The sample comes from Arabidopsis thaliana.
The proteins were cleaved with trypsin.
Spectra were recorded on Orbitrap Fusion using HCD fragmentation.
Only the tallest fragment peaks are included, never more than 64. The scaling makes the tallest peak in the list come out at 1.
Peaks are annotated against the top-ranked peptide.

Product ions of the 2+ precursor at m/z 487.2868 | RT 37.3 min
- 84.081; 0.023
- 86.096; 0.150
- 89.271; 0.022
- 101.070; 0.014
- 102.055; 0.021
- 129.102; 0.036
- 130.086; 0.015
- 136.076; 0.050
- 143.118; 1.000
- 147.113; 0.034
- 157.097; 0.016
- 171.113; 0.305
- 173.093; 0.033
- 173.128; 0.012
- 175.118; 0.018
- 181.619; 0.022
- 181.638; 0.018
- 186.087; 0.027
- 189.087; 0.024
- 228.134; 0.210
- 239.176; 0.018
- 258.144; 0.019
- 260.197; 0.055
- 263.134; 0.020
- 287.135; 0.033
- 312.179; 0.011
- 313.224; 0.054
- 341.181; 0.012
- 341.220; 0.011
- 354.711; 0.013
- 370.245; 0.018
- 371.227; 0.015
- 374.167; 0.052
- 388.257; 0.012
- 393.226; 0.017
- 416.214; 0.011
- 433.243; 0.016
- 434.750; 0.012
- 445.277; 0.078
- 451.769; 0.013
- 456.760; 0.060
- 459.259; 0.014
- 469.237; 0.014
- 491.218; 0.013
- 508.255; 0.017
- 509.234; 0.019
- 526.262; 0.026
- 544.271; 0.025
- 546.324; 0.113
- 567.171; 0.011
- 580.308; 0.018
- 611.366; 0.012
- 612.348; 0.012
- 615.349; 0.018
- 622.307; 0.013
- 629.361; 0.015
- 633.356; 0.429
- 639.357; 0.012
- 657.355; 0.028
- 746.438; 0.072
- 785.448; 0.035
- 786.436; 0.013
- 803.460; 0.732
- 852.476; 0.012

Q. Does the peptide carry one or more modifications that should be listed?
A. No, there is none to report.

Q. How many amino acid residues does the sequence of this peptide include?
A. Number of residues: 10.

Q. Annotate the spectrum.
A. 147.113 (y1 +K), 260.197 (y2 +I), 388.257 (y3 +Q), 445.277 (y4 +G), 546.324 (y5 +T), 633.356 (y6 +S), 746.438 (y7 +L), 803.460 (y8 +G), 451.769 (y9++ +V), 171.113 (b2 +AV), 228.134 (b3 +G), 341.220 (b4 +L), 129.102 (y1-H2O), 130.086 (y1-NH3), 370.245 (y3-H2O), 371.227 (y3-NH3), 615.349 (y6-H2O), 785.448 (y8-H2O), 786.436 (y8-NH3), 393.226 (y8-H2O++), 143.118 (a2), 313.224 (a4), 157.097 (internal VG), 186.087 (internal GQ), 189.087 (internal ST), 258.144 (internal GLS), 287.135 (internal TGQ), 374.167 (internal STGQ), 84.081 (K-NH3 immonium), 86.096 (L/I immonium), 101.070 (Q immonium)

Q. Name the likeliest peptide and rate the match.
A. AVGLSTGQIK, high

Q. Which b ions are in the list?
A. b2, b3 and b4.

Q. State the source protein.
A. Bifunctional enolase 2/transcriptional activator (ENO2, P25696), residues 394 to 403; the same sequence is also encoded elsewhere (other genes: 2).